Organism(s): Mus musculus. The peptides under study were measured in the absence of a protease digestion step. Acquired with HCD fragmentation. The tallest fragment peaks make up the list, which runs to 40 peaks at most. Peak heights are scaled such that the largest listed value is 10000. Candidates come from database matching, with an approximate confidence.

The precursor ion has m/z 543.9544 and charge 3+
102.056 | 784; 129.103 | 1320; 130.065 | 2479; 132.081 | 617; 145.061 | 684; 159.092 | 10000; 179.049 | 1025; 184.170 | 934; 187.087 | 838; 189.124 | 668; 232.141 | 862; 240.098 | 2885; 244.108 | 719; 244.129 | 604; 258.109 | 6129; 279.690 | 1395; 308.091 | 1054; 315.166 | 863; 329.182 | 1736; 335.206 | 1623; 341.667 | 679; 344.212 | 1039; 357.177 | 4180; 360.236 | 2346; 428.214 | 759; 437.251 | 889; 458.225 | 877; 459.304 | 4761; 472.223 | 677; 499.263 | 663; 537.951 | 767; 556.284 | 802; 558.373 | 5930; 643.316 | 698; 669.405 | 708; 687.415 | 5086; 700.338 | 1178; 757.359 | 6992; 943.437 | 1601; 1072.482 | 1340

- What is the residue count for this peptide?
  Residue count: 16.

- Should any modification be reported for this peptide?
  Yes. On the peptide: acetylation on the N-terminus.

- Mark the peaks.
  232.14 = y2 +RG | 360.24 = y3 +K | 459.30 = y4 +V | 558.37 = y5 +V | 279.69 = y5(2+) | 687.42 = y6 +E | 344.21 = y6(2+) | 437.25 = y7(2+) +W | 499.26 = b5 | 556.28 = b6 +G | 643.32 = b7 +S | 700.34 = b8 +G | 757.36 = b9 +G | 943.44 = b10 +W | 472.22 = b10(2+) | 1072.48 = b11 +E | 669.41 = y6-H2O | 335.21 = y6-H2O(2+) | 341.67 = b8-H2O(2+) | 537.95 = precursor-H2O(3+) | 145.06 = GS internal | 244.11 = GW internal | 102.06 = Imm-E | 159.09 = Imm-W

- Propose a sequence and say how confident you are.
  [+42.0106]-AARSAGSGGWEVVKRG, probability 0.99

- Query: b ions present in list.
  b5, b6, b7, b8, b9, b10 and b11.